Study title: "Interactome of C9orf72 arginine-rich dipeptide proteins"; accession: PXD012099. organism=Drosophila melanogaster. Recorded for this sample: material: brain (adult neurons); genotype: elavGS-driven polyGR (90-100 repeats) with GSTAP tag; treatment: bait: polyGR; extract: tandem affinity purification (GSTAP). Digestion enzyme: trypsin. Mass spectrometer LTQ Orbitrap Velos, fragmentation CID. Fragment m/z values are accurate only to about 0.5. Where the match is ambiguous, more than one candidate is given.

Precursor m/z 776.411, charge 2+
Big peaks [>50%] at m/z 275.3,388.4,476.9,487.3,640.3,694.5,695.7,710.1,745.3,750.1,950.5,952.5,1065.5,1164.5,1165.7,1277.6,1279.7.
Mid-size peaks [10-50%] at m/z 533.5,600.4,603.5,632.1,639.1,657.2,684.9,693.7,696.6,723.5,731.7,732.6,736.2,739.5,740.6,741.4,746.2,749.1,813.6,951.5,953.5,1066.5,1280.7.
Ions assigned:
m/z 275.3: y3
m/z 388.4: y4
m/z 476.9: b8++
m/z 487.3: y5
m/z 600.4: y6
m/z 640.3: y12++
m/z 739.5: b6
m/z 813.6: y8
m/z 950.5: y9
m/z 951.5: y9 isotope
m/z 952.5: b8
m/z 953.5: b8 isotope
m/z 1065.5: b9
m/z 1066.5: b9 isotope
m/z 1164.5: b10
m/z 1165.7: y11
m/z 1277.6: b11
m/z 1279.7: y12
m/z 1280.7: y12 isotope
Peptide: [Carbamidomethyl]-SQNTNHNVIVIGAK - more likely than not
Neutral mass: 1550.807 Da